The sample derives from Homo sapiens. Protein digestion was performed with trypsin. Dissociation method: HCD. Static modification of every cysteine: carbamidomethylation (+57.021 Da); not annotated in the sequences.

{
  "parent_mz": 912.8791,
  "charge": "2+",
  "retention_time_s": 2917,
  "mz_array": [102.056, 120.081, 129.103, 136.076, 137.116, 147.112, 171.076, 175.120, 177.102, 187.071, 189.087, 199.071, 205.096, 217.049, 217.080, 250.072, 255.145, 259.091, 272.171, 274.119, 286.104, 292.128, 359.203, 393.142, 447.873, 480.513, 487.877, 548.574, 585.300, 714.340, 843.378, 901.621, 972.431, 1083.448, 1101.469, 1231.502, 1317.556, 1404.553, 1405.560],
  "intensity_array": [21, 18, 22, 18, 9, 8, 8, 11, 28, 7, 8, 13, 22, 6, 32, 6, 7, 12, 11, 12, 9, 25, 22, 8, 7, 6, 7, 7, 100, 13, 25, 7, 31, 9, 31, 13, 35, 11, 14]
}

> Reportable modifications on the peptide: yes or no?
No modification to report.

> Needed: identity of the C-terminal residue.
Residue: arginine (R).

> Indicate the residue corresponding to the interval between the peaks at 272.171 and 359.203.
Spacing 87.032 -> serine (S), residue mass 87.032.

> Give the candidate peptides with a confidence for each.
GFSESSEEEEEPESPR
How sure: 0.99

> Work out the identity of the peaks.
* 175.120 = y1
* 272.171 = y2
* 359.203 = y3
* 585.300 = y5
* 714.340 = y6
* 843.378 = y7
* 972.431 = y8
* 1101.469 = y9
* 1317.556 = y11
* 1404.553 = y12
* 205.096 = b2
* 292.128 = b3
* 255.145 = y2-NH3
* 1083.448 = y9-H2O
* 274.119 = b3-H2O
* 177.102 = a2
* 189.087 = SE-CO internal
* 199.071 = SE-H2O internal
* 217.080 = SE internal
* 259.091 = EE internal
* 102.056 = imm(E)
* 120.081 = imm(F)
* 1405.560 = y12 isotope

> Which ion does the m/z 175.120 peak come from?
It is y1 at m/z 175.120: the last residue (R), charge 1+.

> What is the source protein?
Histone acetyltransferase KAT6A (KAT6A, Q92794), residues 983 to 998.